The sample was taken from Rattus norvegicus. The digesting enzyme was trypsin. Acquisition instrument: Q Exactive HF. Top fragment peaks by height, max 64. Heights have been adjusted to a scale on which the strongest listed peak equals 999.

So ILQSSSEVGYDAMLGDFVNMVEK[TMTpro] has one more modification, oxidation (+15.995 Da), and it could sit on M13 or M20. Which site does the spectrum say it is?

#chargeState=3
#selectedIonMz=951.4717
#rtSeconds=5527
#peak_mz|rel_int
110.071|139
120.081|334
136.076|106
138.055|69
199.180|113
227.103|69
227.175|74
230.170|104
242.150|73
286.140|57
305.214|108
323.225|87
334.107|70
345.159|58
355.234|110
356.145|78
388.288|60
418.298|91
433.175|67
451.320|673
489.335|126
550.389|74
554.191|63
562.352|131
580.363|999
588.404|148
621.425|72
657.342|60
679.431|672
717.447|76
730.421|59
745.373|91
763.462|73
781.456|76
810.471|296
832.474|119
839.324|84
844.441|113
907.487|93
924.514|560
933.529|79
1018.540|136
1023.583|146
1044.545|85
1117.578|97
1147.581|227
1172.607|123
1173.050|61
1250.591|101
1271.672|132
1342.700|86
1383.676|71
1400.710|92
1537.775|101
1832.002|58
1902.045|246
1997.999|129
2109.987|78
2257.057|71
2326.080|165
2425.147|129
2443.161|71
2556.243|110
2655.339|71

Site = M13; peptide = ILQSSSEVGYDAM[Oxidation]LGDFVNMVEK[TMTpro]. The signal assigned to y4 at 810.471, y5 at 924.514 and y6 at 1023.583 is compatible with M13 and not with M20.

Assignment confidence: very strong
Peak identities: y2 = 580.363, y1 = 451.320, y3 = 679.431, y5 = 924.514, immonium F = 120.081, y4 = 810.471, y6 = 1023.583, y2-H2O = 562.352, a2 = 199.180, b8 = 844.441, b3 = 355.234, tag ion = 305.214, immonium Y = 136.076, b12 = 1250.591, y5-NH3 = 907.487, b7 = 745.373, y9 = 1342.700, b20-CH4SO = 2109.987, b2 = 227.175, int(LQ) = 242.150, int(DAM[Oxidation]) = 334.107, int(M[Oxidation]LGD) = 433.175, int(VNM) = 345.159, int(EVG) = 286.140